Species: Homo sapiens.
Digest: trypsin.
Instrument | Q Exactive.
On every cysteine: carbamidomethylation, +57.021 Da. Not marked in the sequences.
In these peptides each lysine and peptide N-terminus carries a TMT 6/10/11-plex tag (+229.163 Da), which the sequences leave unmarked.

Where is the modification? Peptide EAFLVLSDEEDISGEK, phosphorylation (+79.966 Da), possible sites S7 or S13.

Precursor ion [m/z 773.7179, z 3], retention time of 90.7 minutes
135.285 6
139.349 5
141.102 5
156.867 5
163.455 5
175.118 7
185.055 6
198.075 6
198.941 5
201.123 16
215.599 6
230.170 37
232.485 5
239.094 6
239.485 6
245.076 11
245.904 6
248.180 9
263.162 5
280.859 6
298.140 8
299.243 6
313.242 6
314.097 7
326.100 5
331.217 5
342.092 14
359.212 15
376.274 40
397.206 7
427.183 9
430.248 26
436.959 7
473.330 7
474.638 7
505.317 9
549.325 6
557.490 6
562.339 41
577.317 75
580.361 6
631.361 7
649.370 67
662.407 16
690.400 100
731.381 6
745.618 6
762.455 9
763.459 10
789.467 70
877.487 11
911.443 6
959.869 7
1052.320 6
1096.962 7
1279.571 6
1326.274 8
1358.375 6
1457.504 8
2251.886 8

Checked against y(4) at 649.370, y(5) at 762.455 and y(6) at 877.487: S7 fits, no fit for S13. The modification lies on S7, hence EAFLVLS[Phospho]DEEDISGEK.

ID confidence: 99%
Marked peaks: b(4) 690.400, b(3) 577.317, b(5) 789.467, y(4) 649.370, y(3) 562.339, y(1) 376.274, intact tag 230.170, b(2) 430.248, a(4) 662.407, internal IS 201.123, b(1) 359.212, internal DE 245.076, y(6) 877.487, y(5) 762.455, y(2) 505.317, y(4)-18 631.361, a(3) 549.325, a(1) 331.217